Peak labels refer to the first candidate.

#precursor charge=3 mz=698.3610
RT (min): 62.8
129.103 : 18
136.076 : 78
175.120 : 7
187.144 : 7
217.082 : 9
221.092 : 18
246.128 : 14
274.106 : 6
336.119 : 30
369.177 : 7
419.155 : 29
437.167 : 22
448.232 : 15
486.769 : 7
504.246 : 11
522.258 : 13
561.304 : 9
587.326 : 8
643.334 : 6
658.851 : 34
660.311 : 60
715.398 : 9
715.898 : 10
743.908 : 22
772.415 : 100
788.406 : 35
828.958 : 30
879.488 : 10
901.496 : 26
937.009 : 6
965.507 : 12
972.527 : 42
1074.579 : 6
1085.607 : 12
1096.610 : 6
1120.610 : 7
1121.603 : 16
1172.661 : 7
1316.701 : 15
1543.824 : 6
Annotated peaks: {"175.120": "y1 +R", "448.232": "y3 +SW", "660.311": "y5 +PD", "788.406": "y6 +K", "901.496": "y7 +I", "972.527": "y8 +A", "486.769": "y8++", "1085.607": "y9 +I", "1316.701": "y12 +GSS", "658.851": "y12++", "715.398": "y13++ +I", "743.908": "y14++ +G", "1543.824": "y15 +G", "772.415": "y15++", "828.958": "y16++ +I", "879.488": "y17++ +T", "965.507": "y19++ +GD", "221.092": "b2 +YG", "336.119": "b3 +D", "437.167": "b4 +T", "419.155": "b4-H2O", "217.082": "int. DT", "274.106": "int. GDT", "136.076": "imm(Y)", "715.898": "y13++ isotope"}
Match: YGDTIGGIGSSIAIKPDSWR
Estimated confidence: confident
Modified residues: none; Formula: C93H145N25O30; Mass error: +1.1 ppm; Explained intensity: 82%; Bonds covered: 15 of 19; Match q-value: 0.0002; From protein: DNA, SC005 (AO090005001347, Q2UQ90)

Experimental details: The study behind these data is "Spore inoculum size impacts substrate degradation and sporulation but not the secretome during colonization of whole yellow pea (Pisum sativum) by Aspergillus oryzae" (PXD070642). Species in the dataset: Lathyrus oleraceus and Aspergillus oryzae RIB40. Aqueous extracts of colonized peas; SDC lysis, TCEP/CAA reduction-alkylation, Lys-C/trypsin digestion, C18 cleanup; nanoLC C18 85 min gradient, Orbitrap Exploris 480 DDA HCD, technical triplicates. Sample conditions: material: aqueous extract of colonized pea; time: 7 days; medium: whole yellow pea (solid-state fermentation). The protease used was trypsin. MS used: Orbitrap Exploris 480.